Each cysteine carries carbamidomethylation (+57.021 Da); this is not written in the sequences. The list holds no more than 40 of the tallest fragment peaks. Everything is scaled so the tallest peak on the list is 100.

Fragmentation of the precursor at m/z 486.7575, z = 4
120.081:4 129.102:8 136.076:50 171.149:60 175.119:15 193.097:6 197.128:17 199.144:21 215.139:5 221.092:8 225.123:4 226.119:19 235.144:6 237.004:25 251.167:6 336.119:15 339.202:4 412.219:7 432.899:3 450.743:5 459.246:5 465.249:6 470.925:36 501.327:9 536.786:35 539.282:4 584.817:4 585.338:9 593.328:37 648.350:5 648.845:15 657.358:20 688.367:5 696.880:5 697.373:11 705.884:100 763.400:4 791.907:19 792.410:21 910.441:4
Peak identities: 175.12 = y1, 501.33 = y4, 251.17 = y4(2+), 450.74 = y7(2+), 536.79 = y9(2+), 593.33 = y10(2+), 657.36 = y11(2+), 705.88 = y12(2+), 470.93 = y12(3+), 763.40 = y13(2+), 791.91 = y14(2+), 199.14 = b2, 584.82 = y10-NH3(2+), 648.35 = y11-H2O(2+), 648.85 = y11-NH3(2+), 696.88 = y12-H2O(2+), 697.37 = y12-NH3(2+), 171.15 = a2, 193.10 = internal-YG-CO, 197.13 = internal-LT-H2O, 215.14 = internal-LT, 221.09 = internal-YG, 226.12 = internal-PQ, 336.12 = internal-YGD, 339.20 = internal-PQL, 120.08 = imm F, 136.08 = imm Y, 792.41 = y14(2+) 13C
What it could be:
1. VVYGDPQLTAHFDAVRR, 0.99
Elemental formula: C87H134N26O25
Precursor error: -0.2 ppm
Organism: Escherichia coli
Measured neutral mass: 1943.001 Da
Order not shown by the fragments: T9-A10, H11-D13, A14-R16

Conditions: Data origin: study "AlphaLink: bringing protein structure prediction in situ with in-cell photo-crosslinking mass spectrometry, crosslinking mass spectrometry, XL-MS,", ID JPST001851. Sample species: Escherichia coli. Experimental condition: run type: fraction series; strain: K12; material: cells; treatment: photo-leucine labelling and in-cell UV crosslinking; dose: 0.75 mM photo-leucine; time: 22 h growth; medium: M9 minimal medium with 0.2% glucose; extract: membrane fraction, crosslinked peptides enriched by SCX and SEC; fraction: SCX20_SEC10. Proteins were cut into peptides with trypsin. The mass spectrometer used for acquisition was Orbitrap Fusion Lumos.